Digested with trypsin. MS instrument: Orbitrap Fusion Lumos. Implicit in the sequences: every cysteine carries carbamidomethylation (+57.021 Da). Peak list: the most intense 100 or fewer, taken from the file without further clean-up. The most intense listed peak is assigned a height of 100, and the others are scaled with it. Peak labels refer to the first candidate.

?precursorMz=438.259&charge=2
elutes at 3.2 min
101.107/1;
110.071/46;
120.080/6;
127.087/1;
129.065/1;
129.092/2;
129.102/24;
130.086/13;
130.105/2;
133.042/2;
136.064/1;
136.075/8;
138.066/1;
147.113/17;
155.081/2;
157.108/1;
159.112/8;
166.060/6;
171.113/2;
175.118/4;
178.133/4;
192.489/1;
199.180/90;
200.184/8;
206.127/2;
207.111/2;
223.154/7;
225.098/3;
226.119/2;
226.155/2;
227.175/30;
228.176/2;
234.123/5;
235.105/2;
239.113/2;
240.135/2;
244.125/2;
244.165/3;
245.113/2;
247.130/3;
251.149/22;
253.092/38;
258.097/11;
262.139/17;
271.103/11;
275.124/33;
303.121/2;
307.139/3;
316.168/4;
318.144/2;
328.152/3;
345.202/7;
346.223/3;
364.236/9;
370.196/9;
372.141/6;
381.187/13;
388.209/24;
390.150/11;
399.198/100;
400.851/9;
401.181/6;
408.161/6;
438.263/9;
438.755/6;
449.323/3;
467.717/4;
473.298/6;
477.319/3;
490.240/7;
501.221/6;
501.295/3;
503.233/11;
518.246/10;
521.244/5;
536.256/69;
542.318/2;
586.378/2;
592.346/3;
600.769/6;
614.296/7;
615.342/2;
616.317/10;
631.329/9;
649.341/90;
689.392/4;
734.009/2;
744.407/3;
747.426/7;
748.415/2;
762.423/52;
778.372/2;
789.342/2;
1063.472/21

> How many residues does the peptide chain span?
Length: 7 residues.

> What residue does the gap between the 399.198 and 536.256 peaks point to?
The difference is 137.058, which corresponds to histidine (H), residue mass 137.059.

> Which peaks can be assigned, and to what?
immonium K at 101.107 | immonium H at 110.071 | y1-H2O at 129.102 | y1-NH3 at 130.086 | y1-H2O isotope at 130.105 | y1 at 147.113 | a2 at 199.180 | a2 isotope at 200.184 | internal LH-CO at 223.154 | internal HD-CO at 225.098 | b2 at 227.175 | b2 isotope at 228.176 | y2-NH3 at 245.113 | internal HH-CO at 247.130 | internal LH at 251.149 | internal HD at 253.092 | y2 at 262.139 | internal HH at 275.124 | y5-H2O++ at 316.168 | internal LLH at 364.236 | y3-H2O at 381.187 | internal LHH at 388.209 | internal HHD at 390.150 | y3 at 399.198 | a4 at 449.323 | b4 at 477.319 | internal LLHH at 501.295 | internal LHHD at 503.233 | y4-H2O at 518.246 | y4 at 536.256 | y5-H2O at 631.329 | y5 at 649.341 | y6-H2O at 744.407 | y6 at 762.423

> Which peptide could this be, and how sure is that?
- LLLHHDK (99%)

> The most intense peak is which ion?
m/z 399.198 represents y3, namely the last 3 residues (HDK), charge 1+.